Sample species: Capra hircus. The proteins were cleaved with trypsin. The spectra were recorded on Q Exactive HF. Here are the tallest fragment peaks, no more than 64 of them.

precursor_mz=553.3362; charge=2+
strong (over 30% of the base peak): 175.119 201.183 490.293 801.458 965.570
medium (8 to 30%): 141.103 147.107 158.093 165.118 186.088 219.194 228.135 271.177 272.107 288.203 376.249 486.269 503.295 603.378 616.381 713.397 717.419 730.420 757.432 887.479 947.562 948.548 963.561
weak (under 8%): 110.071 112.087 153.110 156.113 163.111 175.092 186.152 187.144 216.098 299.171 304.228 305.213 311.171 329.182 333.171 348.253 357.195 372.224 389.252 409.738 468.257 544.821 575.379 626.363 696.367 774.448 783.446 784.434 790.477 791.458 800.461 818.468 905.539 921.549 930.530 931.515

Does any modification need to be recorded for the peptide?
Modified: yes (an iTRAQ 8-plex tag on the N-terminus).

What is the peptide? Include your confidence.
* [iTRAQ8plex]-ANLNTLR: 0.99

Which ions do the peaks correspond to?
112.087 (imm R-NH3) | 158.093 (y1-NH3) | 175.119 (y1) | 271.177 (y2-NH3) | 288.203 (y2) | 305.213 (whole tag) | 311.171 (internal LNT-H2O) | 329.182 (internal LNT) | 348.253 (a1) | 372.224 (y3-NH3) | 376.249 (b1) | 389.252 (y3) | 486.269 (y4-NH3) | 490.293 (b2) | 503.295 (y4) | 544.821 (p-NH3++) | 575.379 (a3) | 603.378 (b3) | 616.381 (y5) | 713.397 (y6-NH3) | 717.419 (b4) | 730.420 (y6) | 790.477 (a5) | 800.461 (b5-H2O) | 818.468 (b5)

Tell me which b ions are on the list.
b1, b2, b3, b4 and b5.